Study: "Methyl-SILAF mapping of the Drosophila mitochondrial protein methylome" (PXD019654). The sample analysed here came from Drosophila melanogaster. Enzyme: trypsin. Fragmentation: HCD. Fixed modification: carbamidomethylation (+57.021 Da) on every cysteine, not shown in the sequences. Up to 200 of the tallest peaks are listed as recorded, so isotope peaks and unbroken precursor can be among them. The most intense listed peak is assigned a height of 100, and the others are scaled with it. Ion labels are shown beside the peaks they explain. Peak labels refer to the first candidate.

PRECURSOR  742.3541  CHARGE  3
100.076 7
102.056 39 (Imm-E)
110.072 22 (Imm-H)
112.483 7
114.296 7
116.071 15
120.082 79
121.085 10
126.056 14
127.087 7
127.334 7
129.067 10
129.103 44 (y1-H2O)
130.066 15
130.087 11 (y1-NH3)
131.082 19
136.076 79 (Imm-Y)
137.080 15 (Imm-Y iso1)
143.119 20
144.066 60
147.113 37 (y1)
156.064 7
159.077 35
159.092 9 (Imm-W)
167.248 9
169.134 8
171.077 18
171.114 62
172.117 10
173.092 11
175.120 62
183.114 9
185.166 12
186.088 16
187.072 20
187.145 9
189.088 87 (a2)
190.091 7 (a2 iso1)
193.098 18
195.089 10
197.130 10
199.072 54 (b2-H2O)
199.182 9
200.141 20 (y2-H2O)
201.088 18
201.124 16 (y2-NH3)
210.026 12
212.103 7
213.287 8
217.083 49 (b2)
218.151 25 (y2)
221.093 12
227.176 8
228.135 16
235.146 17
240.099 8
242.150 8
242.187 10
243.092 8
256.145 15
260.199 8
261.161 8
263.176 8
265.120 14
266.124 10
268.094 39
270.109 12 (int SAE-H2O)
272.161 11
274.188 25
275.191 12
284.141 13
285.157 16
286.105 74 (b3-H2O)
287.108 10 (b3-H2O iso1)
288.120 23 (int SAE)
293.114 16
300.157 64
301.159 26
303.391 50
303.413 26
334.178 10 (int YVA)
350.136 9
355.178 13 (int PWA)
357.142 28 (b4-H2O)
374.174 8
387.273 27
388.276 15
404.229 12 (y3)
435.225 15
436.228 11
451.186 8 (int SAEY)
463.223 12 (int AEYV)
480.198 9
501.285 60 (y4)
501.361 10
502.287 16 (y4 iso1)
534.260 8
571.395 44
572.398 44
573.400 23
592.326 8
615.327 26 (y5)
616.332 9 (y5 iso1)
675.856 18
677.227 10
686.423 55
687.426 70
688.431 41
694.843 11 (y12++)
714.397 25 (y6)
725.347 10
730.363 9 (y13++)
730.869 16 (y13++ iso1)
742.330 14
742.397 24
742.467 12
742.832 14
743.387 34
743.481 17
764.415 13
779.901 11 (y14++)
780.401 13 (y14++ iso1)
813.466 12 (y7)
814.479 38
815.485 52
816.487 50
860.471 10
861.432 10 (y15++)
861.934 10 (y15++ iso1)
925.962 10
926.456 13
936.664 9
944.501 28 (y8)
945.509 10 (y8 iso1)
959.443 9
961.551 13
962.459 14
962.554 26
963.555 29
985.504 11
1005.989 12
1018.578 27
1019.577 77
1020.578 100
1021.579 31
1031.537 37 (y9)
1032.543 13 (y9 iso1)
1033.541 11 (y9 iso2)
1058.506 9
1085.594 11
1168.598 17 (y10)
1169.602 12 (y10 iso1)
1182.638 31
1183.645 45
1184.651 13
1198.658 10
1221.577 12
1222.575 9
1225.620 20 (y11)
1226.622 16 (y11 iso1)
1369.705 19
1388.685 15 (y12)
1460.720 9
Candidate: DTSAEYVAYGHSMVVNPWAK
Chance of being right: 99%
Elemental formula: C100H145N25O31S; Precursor error: +6.5 ppm; Cleavages seen: 16 of 19; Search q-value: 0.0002; From protein: omega-amidase (Dmel\CG8132, Q9VHE4); Protein's organism: Drosophila melanogaster; Observed mass: 2224.040 Da; Residues the ladder does not order: D1-T2, S3-E5